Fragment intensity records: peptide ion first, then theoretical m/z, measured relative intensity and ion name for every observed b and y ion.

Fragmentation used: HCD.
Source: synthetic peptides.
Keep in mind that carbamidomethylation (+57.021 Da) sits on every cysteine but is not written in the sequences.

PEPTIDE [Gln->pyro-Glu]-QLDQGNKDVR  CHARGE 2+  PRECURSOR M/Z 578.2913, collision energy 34
175.119  11 = y1
225.123  5 = b2
274.187  100 = y2
340.150  8 = b3
344.690  2 = y6^2+
389.214  9 = y3
408.720  8 = y7^2+
466.233  5 = y8^2+
468.209  2 = b4
517.309  4 = y4
525.230  4 = b5
631.352  4 = y5
688.374  16 = y6
816.432  2 = y7
882.395  17 = b8
931.459  2 = y8

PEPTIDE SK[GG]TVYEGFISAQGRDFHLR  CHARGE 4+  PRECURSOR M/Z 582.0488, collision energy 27
175.119  4 = y1
330.177  3 = b2
396.207  3 = y10^3+
411.703  2 = b6^2+
431.225  2 = b3
433.902  8 = y11^3+
440.214  2 = b7^2+
450.744  2 = y7^2+
501.932  2 = y13^3+
514.773  3 = y8^2+
530.293  9 = b4
550.291  13 = y9^2+
570.290  2 = b9^2+
572.330  4 = y4
585.288  2 = b15^3+
593.807  100 = y10^2+
634.311  2 = b16^3+
650.349  65 = y11^2+
687.357  3 = y5
693.357  10 = b5
723.884  17 = y12^2+
752.394  43 = y13^2+
816.916  14 = y14^2+
822.399  5 = b6
879.421  17 = b7
898.447  6 = y15^2+
1026.489  12 = b8

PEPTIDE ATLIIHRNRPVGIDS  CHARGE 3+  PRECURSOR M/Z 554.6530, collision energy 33
106.050  21 = y1
173.092  22 = b2
221.077  18 = y2
286.176  3 = b3
399.260  3 = b4
507.278  4 = y9^2+
538.328  2 = b9^2+
575.807  12 = y10^2+
587.304  2 = y6
632.349  45 = y11^2+
664.899  17 = b12^2+
688.891  82 = y12^2+
721.441  9 = b13^2+
745.434  100 = y13^2+
778.955  29 = b14^2+
795.957  22 = y14^2+
857.448  2 = y8

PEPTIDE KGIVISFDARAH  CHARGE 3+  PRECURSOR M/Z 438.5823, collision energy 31
156.077  38 = y1
186.124  10 = b2
227.114  10 = y2
227.630  77 = y4^2+
285.143  10 = y5^2+
299.208  16 = b3
358.677  15 = y6^2+
383.215  6 = y3
398.276  52 = b4
402.193  23 = y7^2+
454.252  79 = y4
458.735  9 = y8^2+
511.360  24 = b5
569.279  97 = y5
598.392  15 = b6
716.347  37 = y6
803.379  100 = y7
916.464  28 = y8
1015.532  8 = y9

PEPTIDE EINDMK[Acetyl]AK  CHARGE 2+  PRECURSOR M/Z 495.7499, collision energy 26
147.113  16 = y1
218.150  24 = y2
243.134  12 = b2
357.177  1 = b3
374.687  13 = y6^2+
388.255  35 = y3
431.229  3 = y7^2+
519.296  33 = y4
634.323  37 = y5
748.366  100 = y6

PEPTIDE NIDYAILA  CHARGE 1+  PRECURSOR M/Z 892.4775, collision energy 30
203.139  7 = y2
228.134  72 = b2
343.161  91 = b3
506.225  37 = b4
577.262  100 = b5
690.346  33 = b6

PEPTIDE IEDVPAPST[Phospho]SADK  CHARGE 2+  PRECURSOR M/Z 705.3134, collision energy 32
147.113  7 = y1
243.134  34 = b2
358.161  100 = b3
393.157  4 = y7^2+
420.209  5 = y4
457.229  6 = b4
477.202  7 = y9^2+
785.308  21 = y7
953.398  71 = y9
1052.466  4 = y10
1167.493  4 = y11

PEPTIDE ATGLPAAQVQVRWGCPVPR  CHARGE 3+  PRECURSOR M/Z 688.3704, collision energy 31
173.092  3 = b2
175.119  1 = y1
230.114  4 = b3
272.172  2 = y2
343.198  3 = b4
627.830  2 = y10^2+
628.324  1 = y5
677.364  3 = y11^2+
741.393  4 = y12^2+
776.912  8 = y13^2+
812.430  8 = y14^2+
860.957  100 = y15^2+
946.010  8 = y17^2+

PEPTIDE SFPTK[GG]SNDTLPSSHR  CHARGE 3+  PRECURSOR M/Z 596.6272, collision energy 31
175.119  5 = y1
235.108  11 = b2
292.151  32 = y5^2+
312.178  1 = y2
348.693  3 = y6^2+
399.210  4 = y3
486.242  10 = y4
583.295  100 = y5
678.337  5 = y11^2+
696.379  8 = y6
728.861  5 = y12^2+
777.387  55 = y13^2+
797.426  5 = y7
912.453  2 = y8
1026.496  3 = y9
1092.496  2 = b9
1113.528  6 = y10

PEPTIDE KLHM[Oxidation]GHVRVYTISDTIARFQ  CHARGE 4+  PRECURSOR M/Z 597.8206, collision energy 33
147.076  80 = y1
242.186  3 = b2
294.145  6 = y2
317.687  6 = y5^2+
368.211  2 = y6^2+
379.245  3 = b3
413.226  2 = b10^3+
446.908  8 = b11^3+
450.246  12 = y3
488.269  2 = b8^2+
513.614  2 = b13^3+
521.283  100 = y4
537.803  2 = b9^2+
551.956  4 = b14^3+
583.302  1 = b5
585.638  2 = b15^3+
619.335  8 = b10^2+
634.367  29 = y5
669.859  29 = b11^2+
699.046  1 = b18^3+
716.365  4 = y18^3+
726.401  15 = b12^2+
735.415  15 = y6
769.917  5 = b13^2+
819.429  3 = b7
827.430  16 = b14^2+
850.442  8 = y7
877.954  6 = b15^2+
937.474  8 = y8

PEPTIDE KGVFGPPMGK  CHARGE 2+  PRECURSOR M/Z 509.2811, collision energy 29
147.113  33 = y1
186.124  23 = b2
204.134  44 = y2
285.192  21 = b3
293.671  6 = b6^2+
335.175  9 = y3
342.197  9 = b7^2+
432.261  16 = b4
489.282  19 = b5
529.280  49 = y5
586.302  64 = y6
683.388  2 = b7
733.370  77 = y7
814.428  33 = b8
832.439  24 = y8
871.449  18 = b9
889.460  100 = y9

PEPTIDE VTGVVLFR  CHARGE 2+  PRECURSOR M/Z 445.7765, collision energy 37
175.119  30 = y1
201.123  19 = b2
258.145  17 = b3
322.187  11 = y2
357.213  6 = b4
435.271  25 = y3
534.340  52 = y4
633.408  12 = y5
690.430  100 = y6
791.477  48 = y7

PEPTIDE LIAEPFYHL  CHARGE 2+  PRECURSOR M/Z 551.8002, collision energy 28
132.102  10 = y1
227.175  43 = b2
269.161  32 = y2
298.213  12 = b3
338.676  7 = y5^2+
427.255  4 = b4
432.224  10 = y3
495.258  4 = y8^2+
676.345  72 = y5
805.388  9 = y6
876.425  100 = y7
971.499  5 = b8
989.509  9 = y8